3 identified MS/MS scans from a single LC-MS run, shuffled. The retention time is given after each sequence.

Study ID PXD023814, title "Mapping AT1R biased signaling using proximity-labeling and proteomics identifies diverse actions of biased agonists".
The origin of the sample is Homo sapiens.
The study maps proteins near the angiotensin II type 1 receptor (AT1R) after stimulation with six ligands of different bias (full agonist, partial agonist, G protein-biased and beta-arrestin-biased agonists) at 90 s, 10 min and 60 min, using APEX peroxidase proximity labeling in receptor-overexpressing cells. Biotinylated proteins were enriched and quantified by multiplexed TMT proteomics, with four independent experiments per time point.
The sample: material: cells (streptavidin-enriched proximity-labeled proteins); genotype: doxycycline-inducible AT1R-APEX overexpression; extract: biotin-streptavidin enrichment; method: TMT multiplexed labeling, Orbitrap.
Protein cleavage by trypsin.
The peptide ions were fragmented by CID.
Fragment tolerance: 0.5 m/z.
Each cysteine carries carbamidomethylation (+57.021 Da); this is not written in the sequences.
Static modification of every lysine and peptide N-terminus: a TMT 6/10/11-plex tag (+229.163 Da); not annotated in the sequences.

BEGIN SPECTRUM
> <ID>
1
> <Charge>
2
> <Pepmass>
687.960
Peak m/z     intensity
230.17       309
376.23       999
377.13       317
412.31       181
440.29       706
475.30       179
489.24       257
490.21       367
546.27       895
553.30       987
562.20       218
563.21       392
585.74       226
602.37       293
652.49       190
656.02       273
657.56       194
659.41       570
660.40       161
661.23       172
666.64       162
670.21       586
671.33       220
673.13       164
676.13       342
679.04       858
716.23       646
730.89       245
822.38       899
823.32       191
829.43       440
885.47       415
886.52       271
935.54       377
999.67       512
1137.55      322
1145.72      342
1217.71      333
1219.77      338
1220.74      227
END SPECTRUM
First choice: PLIYLGLK [99%]
Matched peaks: {"y1": 376.23, "y1 isotope": 377.13, "a2": 412.31, "b2": 440.29, "y2": 489.24, "y3": 546.27, "b3": 553.30, "y4": 659.41, "y4 isotope": 660.40, "precursor-H2O^2+": 679.04, "y5": 822.38, "y5 isotope": 823.32, "b5": 829.43, "b6": 886.52, "y6": 935.54, "b7": 999.67}
Elution time: 49.4 minutes

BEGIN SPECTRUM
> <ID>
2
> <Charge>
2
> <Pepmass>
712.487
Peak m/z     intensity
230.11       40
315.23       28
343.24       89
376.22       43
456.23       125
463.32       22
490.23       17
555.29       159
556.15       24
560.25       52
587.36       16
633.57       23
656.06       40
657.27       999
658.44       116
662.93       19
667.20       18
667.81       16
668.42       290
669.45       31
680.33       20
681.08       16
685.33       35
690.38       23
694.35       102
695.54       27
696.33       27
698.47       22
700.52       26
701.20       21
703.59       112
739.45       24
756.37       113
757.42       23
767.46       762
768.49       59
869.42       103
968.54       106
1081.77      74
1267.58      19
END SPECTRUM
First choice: LIVLVPPSK [90%]; LLVLVPPSK [10%]
Leucine and isoleucine cannot be told apart here.
Matched peaks for the first candidate: {"a1": 315.23, "b1": 343.24, "y1": 376.22, "b2": 456.23, "y2": 463.32, "b3": 555.29, "b3 isotope": 556.15, "y3": 560.25, "y4": 657.27, "y4 isotope": 658.44, "b4": 668.42, "b4 isotope": 669.45, "precursor-H2O^2+": 703.59, "y5": 756.37, "y5 isotope": 757.42, "b5": 767.46, "b5 isotope": 768.49, "y6": 869.42, "y7": 968.54, "y8": 1081.77}
Elution time: 41.6 minutes

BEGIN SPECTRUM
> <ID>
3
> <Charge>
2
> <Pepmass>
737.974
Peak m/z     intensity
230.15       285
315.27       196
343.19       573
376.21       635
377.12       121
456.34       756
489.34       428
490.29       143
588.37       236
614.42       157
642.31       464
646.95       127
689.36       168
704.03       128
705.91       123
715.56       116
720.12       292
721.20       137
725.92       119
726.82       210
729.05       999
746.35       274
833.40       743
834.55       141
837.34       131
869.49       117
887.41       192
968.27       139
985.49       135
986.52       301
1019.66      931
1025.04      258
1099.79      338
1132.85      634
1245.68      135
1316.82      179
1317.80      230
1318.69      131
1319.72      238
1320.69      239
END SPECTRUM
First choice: LLWSGTVLK [99%]
Matched peaks: {"a1": 315.27, "b1": 343.19, "y1": 376.21, "y1 isotope": 377.12, "b2": 456.34, "y2": 489.34, "y2 isotope": 490.29, "y3": 588.37, "a3": 614.42, "b3": 642.31, "y4": 689.36, "precursor-H2O^2+": 729.05, "y5": 746.35, "y6": 833.40, "y6 isotope": 834.55, "b6-H2O": 869.49, "b6": 887.41, "b7": 986.52, "y7": 1019.66, "b8": 1099.79, "y8": 1132.85}
Elution time: 44.0 minutes